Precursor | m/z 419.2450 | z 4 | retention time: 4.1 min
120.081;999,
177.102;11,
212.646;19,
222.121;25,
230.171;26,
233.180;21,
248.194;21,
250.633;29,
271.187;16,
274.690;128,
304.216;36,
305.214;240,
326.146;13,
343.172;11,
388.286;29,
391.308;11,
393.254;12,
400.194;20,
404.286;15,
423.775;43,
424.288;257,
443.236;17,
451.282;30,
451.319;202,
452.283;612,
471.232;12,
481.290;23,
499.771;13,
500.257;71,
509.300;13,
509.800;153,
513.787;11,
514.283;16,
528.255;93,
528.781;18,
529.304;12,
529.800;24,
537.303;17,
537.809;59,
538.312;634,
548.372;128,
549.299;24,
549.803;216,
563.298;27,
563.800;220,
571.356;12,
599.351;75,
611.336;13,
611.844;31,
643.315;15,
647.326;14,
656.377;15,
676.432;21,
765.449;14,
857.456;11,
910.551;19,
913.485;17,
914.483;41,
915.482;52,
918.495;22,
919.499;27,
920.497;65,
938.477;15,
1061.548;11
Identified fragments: 120.081 [immonium F], 274.690 [y2^2], 305.214 [cleaved tag], 343.172 [GDR(+14.02) internal], 400.194 [GGDR(+14.02) internal], 423.775 [y5^2], 424.288 [a1], 451.319 [y1], 452.283 [b1], 481.290 [y6^2], 499.771 [b6^2], 509.800 [y7^2], 529.304 [y8-H2O^2], 529.800 [y8-NH3^2], 538.312 [y8^2], 548.372 [y2], 563.800 [b8^2], 571.356 [a2], 599.351 [b2], 611.844 [y9^2], 656.377 [b3], 676.432 [y4]
Peptide: (+304.21)-FFGGDR(+14.02)GAPK(+304.21)
Reliability: 90%
Modified residues: a TMTpro tag on the N-terminus, methylation on R6 and a TMTpro tag on K10 | Precursor mass error: -2.2 ppm | Share of listed intensity explained: 76% | Backbone bonds with an ion: 8 of 9

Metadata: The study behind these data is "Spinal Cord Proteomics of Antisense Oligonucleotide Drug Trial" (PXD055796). Origin (species): Homo sapiens. Sample details: run type: fraction series; material: spinal cord tissue; extract: high-pH reversed-phase peptide fraction; fraction: 23. Protease: trypsin. Acquisition: HCD on Orbitrap Astral.